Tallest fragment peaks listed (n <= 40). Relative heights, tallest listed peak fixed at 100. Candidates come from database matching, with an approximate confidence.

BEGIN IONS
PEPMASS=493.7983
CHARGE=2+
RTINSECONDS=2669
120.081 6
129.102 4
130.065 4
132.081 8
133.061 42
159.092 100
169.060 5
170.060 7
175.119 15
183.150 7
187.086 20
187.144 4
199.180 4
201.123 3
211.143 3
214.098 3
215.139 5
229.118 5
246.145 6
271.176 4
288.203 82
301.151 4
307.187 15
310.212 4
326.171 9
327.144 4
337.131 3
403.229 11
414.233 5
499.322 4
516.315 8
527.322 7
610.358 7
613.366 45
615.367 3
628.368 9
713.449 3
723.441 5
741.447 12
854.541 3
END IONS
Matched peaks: 133.06 [y1]; 246.15 [y2]; 301.15 [b3]; 414.23 [b4]; 527.32 [b5]; 628.37 [b6]; 741.45 [b7]; 854.54 [b8]; 229.12 [y2-NH3]; 610.36 [b6-H2O]; 723.44 [b7-H2O]; 499.32 [a5]
Interpretation: KGDILTLLN
Match probability: 99%
Chemical formula: C44H79N11O14 | Theoretical neutral mass: 985.5808 Da | Mass error: +1.3 ppm | Cleavages seen: 6 of 8 | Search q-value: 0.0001 | Protein: Spectrin alpha chain, non-erythrocytic 1 (Sptan1, P16546) | Species: Mus musculus | Precursor neutral mass: 985.582 Da | Cleavage: one end was not made by the enzyme | Order taken from the database: K1-D3

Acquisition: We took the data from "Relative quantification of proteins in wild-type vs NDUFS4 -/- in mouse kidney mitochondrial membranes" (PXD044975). organism=Mus musculus. Conditions of this sample: material: kidney mitochondrial membranes; genotype: Ndufs4 knockout (-/-); health: Leigh syndrome model; time: age 4-5 weeks. Peptides were generated by digestion with trypsin. Fragmentation was carried out by HCD, with Q Exactive HF as the instrument.